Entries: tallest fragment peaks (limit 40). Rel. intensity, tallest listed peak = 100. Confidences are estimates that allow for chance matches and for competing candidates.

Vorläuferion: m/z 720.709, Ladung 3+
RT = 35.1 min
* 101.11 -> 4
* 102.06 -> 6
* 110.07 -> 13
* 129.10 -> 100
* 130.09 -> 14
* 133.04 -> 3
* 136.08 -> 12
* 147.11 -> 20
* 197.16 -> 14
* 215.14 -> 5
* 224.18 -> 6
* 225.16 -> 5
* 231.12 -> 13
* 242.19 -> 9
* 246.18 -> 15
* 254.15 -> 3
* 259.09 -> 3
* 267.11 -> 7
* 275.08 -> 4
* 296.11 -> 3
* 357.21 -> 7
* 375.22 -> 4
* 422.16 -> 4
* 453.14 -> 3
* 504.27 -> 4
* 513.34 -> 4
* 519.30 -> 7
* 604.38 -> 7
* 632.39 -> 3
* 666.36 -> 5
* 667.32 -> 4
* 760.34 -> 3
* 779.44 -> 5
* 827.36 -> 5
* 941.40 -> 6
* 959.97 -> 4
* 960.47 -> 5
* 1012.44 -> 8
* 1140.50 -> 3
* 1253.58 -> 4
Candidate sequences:
1. KLTGIKHELQANC[+57.0215]YEEVK	secure
Elemental formula: C94H154N26O30S | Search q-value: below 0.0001 | Precursor neutral mass: 2159.105 Da | Residues the ladder does not order: K1-L2, T3-I5, H7-E8
Assignments: a(1)+ at 101.11, imm E at 102.06, imm H at 110.07, y(1)-H2O+ at 129.10, y(1)-NH3+ at 130.09, imm C(cam) at 133.04, imm Y at 136.08, y(1)+ at 147.11, internal LT at 215.14, b(2)-H2O+ at 224.18, b(2)-NH3+ at 225.16, b(2)+ at 242.19, y(2)+ at 246.18, internal EE at 259.09, internal HE at 267.11, internal NC[+57.0215] at 275.08, y(3)-H2O+ at 357.21, y(3)+ at 375.22, internal YEE at 422.16, internal C[+57.0215]YE at 453.14, y(4)+ at 504.27, b(5)+ at 513.34, y(5)+ at 667.32, y(12)++ at 760.34, y(6)+ at 827.36, y(7)+ at 941.40, y(16)++ at 959.97, y(16)++ isotope at 960.47, y(8)+ at 1012.44, y(9)+ at 1140.50, y(10)+ at 1253.58

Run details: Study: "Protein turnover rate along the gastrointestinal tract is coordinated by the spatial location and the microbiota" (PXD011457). Sample origin: Mus musculus. Sample details: fraction: SAX fraction pH 3. The enzyme used for digestion was trypsin. The fragmentation method was HCD.